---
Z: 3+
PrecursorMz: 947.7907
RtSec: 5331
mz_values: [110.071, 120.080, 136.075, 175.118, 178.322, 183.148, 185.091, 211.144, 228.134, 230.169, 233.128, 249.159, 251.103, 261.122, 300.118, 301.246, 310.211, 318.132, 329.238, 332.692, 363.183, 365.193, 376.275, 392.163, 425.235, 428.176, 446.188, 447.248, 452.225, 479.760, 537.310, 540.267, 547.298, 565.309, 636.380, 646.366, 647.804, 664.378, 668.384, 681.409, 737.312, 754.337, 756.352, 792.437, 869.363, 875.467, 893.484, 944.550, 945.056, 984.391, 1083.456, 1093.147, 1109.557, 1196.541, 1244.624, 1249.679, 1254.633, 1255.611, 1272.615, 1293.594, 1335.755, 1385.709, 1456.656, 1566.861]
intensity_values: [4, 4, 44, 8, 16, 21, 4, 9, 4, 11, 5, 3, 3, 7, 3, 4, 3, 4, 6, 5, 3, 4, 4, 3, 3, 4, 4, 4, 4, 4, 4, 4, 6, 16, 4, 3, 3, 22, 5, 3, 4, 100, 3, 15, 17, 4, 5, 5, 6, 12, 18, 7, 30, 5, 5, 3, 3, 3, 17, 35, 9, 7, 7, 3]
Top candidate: HGGLSLVQTTDYIYPIVDDPYMMGR
ID confidence: 99%
Mods: none; Chemical formula: C127H193N31O39S2; Monoisotopic mass: 2840.3513 Da; Precursor mass error: -0.4 ppm; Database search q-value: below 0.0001; Protein: Selenide, water dikinase 1 (SEPHS1, P49903); Taxon: Homo sapiens; Observed mass: 2840.350 Da; Order not shown by the fragments: H1-L4, T10-D11, P20-M22, M23-G24
Fragment assignments: 110.071 [Imm-H], 136.075 [Imm-Y], 175.118 [y1], 183.148 [internal-PI-CO], 211.144 [internal-PI], 228.134 [internal-VQ], 233.128 [internal-YP-CO], 261.122 [internal-YP], 300.118 [internal-TTD-H2O], 310.211 [internal-PIV], 318.132 [internal-TTD], 332.692 [b7++], 363.183 [y3], 365.193 [b4], 392.163 [internal-PYM], 446.188 [internal-QTTD], 447.248 [b9++], 452.225 [b5], 537.310 [a6], 540.267 [internal-PIVDD], 547.298 [b6-H2O], 565.309 [b6], 636.380 [a7], 646.366 [b7-H2O], 664.378 [b7], 737.312 [y6-NH3], 754.337 [y6], 792.437 [b8], 869.363 [y7], 875.467 [b9-H2O], 893.484 [b9], 984.391 [y8], 1083.456 [y9], 1109.557 [b11], 1196.541 [y10], 1244.624 [a12], 1272.615 [b12], 1293.594 [y11], 1385.709 [b13], 1456.656 [y12]

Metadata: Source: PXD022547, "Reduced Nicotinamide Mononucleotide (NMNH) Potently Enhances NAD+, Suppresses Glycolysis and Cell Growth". This sample is of Homo sapiens origin. Recorded for this sample: material: cultured cells. Enzyme used for proteolysis: trypsin. The peptide ions were fragmented by HCD; the mass spectrometer was Orbitrap Fusion Lumos.